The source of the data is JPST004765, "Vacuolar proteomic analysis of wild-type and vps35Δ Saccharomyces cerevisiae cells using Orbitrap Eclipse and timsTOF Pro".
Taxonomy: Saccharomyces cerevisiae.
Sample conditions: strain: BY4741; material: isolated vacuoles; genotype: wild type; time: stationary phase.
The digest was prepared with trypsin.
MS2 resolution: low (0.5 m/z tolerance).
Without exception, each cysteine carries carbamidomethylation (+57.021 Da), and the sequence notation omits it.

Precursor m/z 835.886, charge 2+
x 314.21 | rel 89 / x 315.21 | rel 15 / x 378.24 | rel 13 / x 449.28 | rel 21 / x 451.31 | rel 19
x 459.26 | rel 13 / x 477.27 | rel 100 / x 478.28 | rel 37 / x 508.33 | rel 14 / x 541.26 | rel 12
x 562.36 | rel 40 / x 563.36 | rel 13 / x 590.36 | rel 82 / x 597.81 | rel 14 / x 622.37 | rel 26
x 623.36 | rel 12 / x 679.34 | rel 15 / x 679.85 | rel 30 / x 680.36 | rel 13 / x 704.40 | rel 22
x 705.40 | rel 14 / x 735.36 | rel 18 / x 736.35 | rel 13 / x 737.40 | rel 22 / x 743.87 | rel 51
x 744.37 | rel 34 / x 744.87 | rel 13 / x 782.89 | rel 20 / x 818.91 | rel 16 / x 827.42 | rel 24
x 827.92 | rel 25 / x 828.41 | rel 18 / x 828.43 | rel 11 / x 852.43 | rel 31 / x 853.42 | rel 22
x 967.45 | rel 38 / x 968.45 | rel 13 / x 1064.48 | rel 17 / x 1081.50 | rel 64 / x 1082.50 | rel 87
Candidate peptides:
1. AIEYLNDDDNGYIR - 99%
Modified residues: none
Elemental formula: C72H107N19O27
Precursor neutral mass: 1669.757 Da
Cleavage: one end was not made by the enzyme
Order not shown by the fragments: A1-I2, Y12-R14
What each peak is: 314.21 is b3, 449.28 is a4, 451.31 is y3, 459.26 is b4-18, 477.27 is b4, 478.28 is b4 isotope, 508.33 is y4, 541.26 is y9^2, 562.36 is a5, 590.36 is b5, 597.81 is y10^2, 622.37 is y5, 623.36 is y5 isotope, 679.34 is y11^2, 704.40 is b6, 737.40 is y6, 743.87 is y12^2, 852.43 is y7, 967.45 is y8, 968.45 is y8 isotope, 1064.48 is y9-17, 1081.50 is y9